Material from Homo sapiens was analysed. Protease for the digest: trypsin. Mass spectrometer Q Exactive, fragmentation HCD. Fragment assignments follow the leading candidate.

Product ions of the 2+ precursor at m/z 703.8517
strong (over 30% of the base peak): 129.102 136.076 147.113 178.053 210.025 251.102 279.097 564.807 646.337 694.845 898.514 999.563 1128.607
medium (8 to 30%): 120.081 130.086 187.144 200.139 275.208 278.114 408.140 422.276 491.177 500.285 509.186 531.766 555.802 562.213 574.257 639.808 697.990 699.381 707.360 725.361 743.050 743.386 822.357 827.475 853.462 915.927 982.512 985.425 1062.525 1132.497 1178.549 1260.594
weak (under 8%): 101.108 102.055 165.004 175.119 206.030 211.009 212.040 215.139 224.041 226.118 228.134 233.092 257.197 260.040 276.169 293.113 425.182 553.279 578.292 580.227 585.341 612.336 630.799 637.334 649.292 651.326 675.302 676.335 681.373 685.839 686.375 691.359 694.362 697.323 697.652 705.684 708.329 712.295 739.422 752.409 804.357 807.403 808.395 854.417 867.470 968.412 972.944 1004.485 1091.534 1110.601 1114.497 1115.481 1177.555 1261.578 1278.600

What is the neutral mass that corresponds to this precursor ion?
Taking the proton mass 1.00728 off the m/z and then multiplying by 2 gives 1405.689 Da.

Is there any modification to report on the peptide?
No reportable modification.

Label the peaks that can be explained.
* 101.108 = Imm-K
* 102.055 = Imm-E
* 120.081 = Imm-F
* 129.102 = y1-H2O
* 130.086 = y1-NH3
* 136.076 = Imm-Y
* 147.113 = y1
* 200.139 = int(AK)
* 251.102 = a2
* 257.197 = y2-H2O
* 275.208 = y2
* 276.169 = int(FK)
* 278.114 = int(NY)
* 279.097 = b2
* 293.113 = int(YE)
* 408.140 = b3
* 422.276 = y3
* 425.182 = int(NYF)
* 491.177 = b4-H2O
* 500.285 = y8^2
* 509.186 = b4
* 553.279 = int(KNYF)
* 555.802 = y9-H2O^2
* 562.213 = b5-H2O
* 564.807 = y9^2
* 580.227 = b5
* 585.341 = y4
* 630.799 = b10^2
* 637.334 = y10-H2O^2
* 646.337 = y10^2
* 694.845 = p-H2O^2
* 699.381 = y5
* 804.357 = b7-H2O
* 822.357 = b7
* 827.475 = y6
* 898.514 = y7
* 985.425 = b8
* 999.563 = y8
* 1110.601 = y9-H2O
* 1128.607 = y9
* 1132.497 = b9
* 1260.594 = b10

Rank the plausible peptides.
DYETAKNYFKK
Estimated confidence: 99%